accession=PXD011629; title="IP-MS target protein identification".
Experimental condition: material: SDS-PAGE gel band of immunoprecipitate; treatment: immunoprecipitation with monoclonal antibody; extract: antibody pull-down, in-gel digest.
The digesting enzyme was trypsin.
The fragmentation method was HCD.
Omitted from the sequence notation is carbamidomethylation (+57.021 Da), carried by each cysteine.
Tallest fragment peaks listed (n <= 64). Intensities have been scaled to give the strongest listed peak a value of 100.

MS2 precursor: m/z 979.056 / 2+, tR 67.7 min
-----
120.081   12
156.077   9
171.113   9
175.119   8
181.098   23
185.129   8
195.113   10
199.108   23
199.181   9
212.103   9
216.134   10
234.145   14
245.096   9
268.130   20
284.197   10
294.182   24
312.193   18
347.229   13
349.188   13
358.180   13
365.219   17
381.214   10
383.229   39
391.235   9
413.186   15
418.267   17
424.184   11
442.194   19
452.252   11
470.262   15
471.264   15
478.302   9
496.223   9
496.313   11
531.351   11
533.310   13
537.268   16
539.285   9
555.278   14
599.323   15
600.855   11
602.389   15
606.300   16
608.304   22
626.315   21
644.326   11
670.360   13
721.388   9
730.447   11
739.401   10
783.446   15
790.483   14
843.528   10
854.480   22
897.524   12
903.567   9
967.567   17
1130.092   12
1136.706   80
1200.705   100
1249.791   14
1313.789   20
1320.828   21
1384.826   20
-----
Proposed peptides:
#1 SSSPTIALPM(ox)LLQALALSK: 99%
Chemical formula: C87H153N21O27S; Calculated monoisotopic mass: 1956.0966 Da; Matched intensity: 56%; Backbone bonds with an ion: 10 of 18; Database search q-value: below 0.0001; Precursor neutral mass: 1956.097 Da
Fragment ions:
-----
120.081   12 = none
156.077   9 = none
171.113   9 = none
175.119   8 = none
181.098   23 = none
185.129   8 = none
195.113   10 = none
199.108   23 = none
199.181   9 = none
212.103   9 = none
216.134   10 = y_2-H2O
234.145   14 = y_2
245.096   9 = none
268.130   20 = none
284.197   10 = none
294.182   24 = internal PTI-H2O
312.193   18 = internal PTI
347.229   13 = y_3
349.188   13 = none
358.180   13 = internal LPM(ox)
365.219   17 = none
381.214   10 = none
383.229   39 = internal PTIA
391.235   9 = none
413.186   15 = none
418.267   17 = y_4
424.184   11 = none
442.194   19 = b_5-H2O
452.252   11 = none
470.262   15 = none
471.264   15 = internal LPM(ox)L
478.302   9 = none
496.223   9 = none
496.313   11 = internal PTIAL
531.351   11 = y_5
533.310   13 = none
537.268   16 = none
539.285   9 = none
555.278   14 = b_6-H2O
599.323   15 = internal PM(ox)LLQ
600.855   11 = y_11++
602.389   15 = y_6
606.300   16 = none
608.304   22 = none
626.315   21 = b_7-H2O
644.326   11 = b_7
670.360   13 = internal PM(ox)LLQA
721.388   9 = none
730.447   11 = y_7
739.401   10 = b_8-H2O
783.446   15 = none
790.483   14 = none
843.528   10 = y_8
854.480   22 = none
897.524   12 = none
903.567   9 = none
967.567   17 = none
1130.092   12 = none
1136.706   80 = y_11-CH4SO
1200.705   100 = y_11
1249.791   14 = y_12-CH4SO
1313.789   20 = y_12
1320.828   21 = y_13-CH4SO
1384.826   20 = y_13
-----